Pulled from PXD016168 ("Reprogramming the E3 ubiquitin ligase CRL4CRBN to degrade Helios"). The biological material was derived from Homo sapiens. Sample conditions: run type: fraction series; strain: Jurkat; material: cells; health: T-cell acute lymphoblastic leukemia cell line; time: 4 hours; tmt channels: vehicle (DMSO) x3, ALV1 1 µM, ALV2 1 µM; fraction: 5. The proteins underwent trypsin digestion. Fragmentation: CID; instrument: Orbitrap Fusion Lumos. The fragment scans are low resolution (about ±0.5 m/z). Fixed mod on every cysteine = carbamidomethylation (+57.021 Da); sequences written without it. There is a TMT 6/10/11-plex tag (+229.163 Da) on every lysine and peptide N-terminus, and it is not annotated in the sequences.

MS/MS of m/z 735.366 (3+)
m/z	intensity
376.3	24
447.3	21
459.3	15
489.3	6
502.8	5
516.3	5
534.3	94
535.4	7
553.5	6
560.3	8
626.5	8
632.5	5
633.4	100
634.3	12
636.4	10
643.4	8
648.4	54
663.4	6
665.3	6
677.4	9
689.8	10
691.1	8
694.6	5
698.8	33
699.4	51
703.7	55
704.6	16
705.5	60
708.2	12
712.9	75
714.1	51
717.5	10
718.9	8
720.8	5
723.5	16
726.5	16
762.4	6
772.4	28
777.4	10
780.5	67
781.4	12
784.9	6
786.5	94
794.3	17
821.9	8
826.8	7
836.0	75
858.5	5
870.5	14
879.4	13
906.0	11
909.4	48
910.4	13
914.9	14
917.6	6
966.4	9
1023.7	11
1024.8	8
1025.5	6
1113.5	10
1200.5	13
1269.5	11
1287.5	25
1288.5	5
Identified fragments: 376.3 (y1); 447.3 (y2); 459.3 (y6++); 502.8 (y7++); 516.3 (y3-H2O); 534.3 (y3); 535.4 (y3 isotope); 633.4 (y4); 634.3 (y4 isotope); 648.4 (y10++); 665.3 (b3); 712.9 (b10++); 777.4 (b11-H2O++ or b4-NH3); 780.5 (y5); 781.4 (y5 isotope); 786.5 (b11++); 794.3 (b4); 826.8 (b12-H2O++); 836.0 (b12++); 870.5 (b13-H2O++); 879.4 (b13++); 909.4 (b5); 910.4 (b5 isotope); 914.9 (b14++ or y14++); 917.6 (y6); 966.4 (b6); 1113.5 (b7); 1200.5 (b8); 1269.5 (b9-H2O); 1287.5 (b9); 1288.5 (b9 isotope)
Peptide matches:
* FCQEN(deam)GFSSHFVSAK: 99%
Modifications: deamidation on N5
Molecular formula: C93[13C]8H148N22[15N]2O29S
Explained intensity: 63%
Taxon: Homo sapiens
Measured neutral mass: 2203.076 Da
Order taken from the database: F1-Q3